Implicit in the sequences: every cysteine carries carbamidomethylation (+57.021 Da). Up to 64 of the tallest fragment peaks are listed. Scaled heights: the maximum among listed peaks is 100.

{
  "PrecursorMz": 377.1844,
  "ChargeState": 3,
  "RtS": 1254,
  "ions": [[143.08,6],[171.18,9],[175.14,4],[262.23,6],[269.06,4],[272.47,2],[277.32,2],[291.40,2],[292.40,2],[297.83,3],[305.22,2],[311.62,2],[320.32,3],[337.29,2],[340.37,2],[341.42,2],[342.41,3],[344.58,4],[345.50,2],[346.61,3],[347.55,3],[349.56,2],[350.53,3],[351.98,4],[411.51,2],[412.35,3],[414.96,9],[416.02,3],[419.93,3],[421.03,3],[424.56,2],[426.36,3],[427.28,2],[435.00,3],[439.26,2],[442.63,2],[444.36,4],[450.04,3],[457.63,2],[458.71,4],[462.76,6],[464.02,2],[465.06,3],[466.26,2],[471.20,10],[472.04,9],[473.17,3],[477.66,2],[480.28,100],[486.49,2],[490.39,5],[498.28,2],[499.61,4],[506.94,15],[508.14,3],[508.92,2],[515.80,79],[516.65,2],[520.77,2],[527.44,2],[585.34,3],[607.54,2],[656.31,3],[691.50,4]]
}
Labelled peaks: 175.14: y1 +R, 262.23: y2 +S, 490.39: y4 +DL, 691.50: y6 +NS, 414.96: y7^2 +H, 480.28: y8^2 +M, 515.80: y9^2 +A, 171.18: b2 +VA, 439.26: b4 +MH, 471.20: y8-H2O^2, 506.94: y9-H2O^2
Candidate sequences:
#1 VAMHNSDLSR: 0.99
Theoretical neutral mass: 1128.5346 Da
Mass error: -2.8 ppm
Matched intensity: 62%
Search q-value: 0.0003
Order taken from the database: N5-S6, D7-L8

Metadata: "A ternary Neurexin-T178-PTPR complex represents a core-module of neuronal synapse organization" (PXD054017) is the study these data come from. Species listed for the study: Mus musculus and Rattus norvegicus. Brain or neuron membrane fractions solubilized in CL-91, affinity-purified, run briefly on SDS-PAGE, lanes cut in two sections, in-gel trypsin digest; nanoLC C18, acetic acid/acetonitrile gradient, Orbitrap Elite (CID top10) or Q Exactive HF-X (HCD top25), positive mode. The sample: material: brain membrane fraction; treatment: affinity purification with anti-NRX1A; method: Orbitrap Elite, CID top10. Proteins were cut into peptides with trypsin. MS2 fragmentation method: CID. Low-resolution MS/MS; allow 0.5 m/z on fragment masses.